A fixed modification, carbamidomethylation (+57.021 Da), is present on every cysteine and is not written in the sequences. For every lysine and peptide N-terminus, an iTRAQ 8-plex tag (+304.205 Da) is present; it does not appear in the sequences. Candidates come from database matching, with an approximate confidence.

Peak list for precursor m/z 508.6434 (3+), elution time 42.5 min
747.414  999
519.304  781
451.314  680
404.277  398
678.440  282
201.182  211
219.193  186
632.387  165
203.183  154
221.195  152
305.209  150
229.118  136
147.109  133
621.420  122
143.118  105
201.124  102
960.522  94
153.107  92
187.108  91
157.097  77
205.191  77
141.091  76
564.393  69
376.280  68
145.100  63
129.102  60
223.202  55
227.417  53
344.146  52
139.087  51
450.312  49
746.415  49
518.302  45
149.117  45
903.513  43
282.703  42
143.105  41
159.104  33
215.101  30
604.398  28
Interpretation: VDLDVGGLK [very strong]
Chemical formula: C54[13C]14H118N16[15N]2O20 | Matched intensity: 70% | Cleavages seen: 8 of 8 | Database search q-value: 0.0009 | Source protein: Amine oxidase (LOC102170459, A0A452G0A7) | Protein positions: 527-535
What each peak is: 747.414 b4; 519.304 b2; 451.314 y1; 404.277 b1; 678.440 y4; 632.387 b3; 305.209 tag ion; 229.118 internal DL; 621.420 y3; 960.522 b7; 187.108 internal DV-CO; 157.097 internal VG; 564.393 y2; 376.280 a1; 129.102 internal VG-CO; 282.703 y2^2; 215.101 internal DV; 604.398 a3

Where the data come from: Species: Capra hircus. Sample conditions: strain: Anhui white goat; material: ovary; itraq mix: prepubertal and pubertal ovaries. The digest was prepared with trypsin. Recorded on Q Exactive HF.